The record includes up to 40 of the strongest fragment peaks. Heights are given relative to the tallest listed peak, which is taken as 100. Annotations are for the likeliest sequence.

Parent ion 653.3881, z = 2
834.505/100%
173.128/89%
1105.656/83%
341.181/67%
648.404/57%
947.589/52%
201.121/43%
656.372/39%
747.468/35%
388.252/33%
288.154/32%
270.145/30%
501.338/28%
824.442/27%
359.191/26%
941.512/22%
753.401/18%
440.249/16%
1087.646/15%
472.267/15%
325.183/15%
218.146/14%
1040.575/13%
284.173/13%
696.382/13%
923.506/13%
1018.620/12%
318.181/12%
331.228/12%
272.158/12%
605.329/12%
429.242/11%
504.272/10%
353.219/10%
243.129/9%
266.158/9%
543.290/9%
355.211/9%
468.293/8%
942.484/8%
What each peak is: y2 (218.15) | y3 (331.23) | y4 (388.25) | y5 (501.34) | y6 (648.40) | y7 (747.47) | y8 (834.51) | y9 (947.59) | y10 (1018.62) | y11 (1105.66) | b2 (201.12) | b3 (288.15) | b4 (359.19) | b5 (472.27) | y11-H2O (1087.65) | b3-H2O (270.15) | b4-H2O (341.18) | a2 (173.13) | int ISA (272.16) | int FLG (318.18)
Best candidate: SISALSVFLGLAK
Conf.: confident, 99%
Other candidates: none
Mods: none; Molecular formula: C61H104N14O17; Precursor mass error: -6.7 ppm; Backbone bonds with an ion: 10 of 12; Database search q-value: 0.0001; Protein: Long-chain fatty acid transport protein 5 (Slc27a5, Q9ES38); Protein positions: 184-196; Observed mass: 1304.762 Da; Stretches of unproven order: S1-I2, A12-K13

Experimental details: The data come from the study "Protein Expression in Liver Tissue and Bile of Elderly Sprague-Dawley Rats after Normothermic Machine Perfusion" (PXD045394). The sample comes from Rattus norvegicus. Recorded for this sample: strain: Sprague-Dawley; material: liver tissue. Protease for the digest: trypsin. Instrument for these spectra: impact II.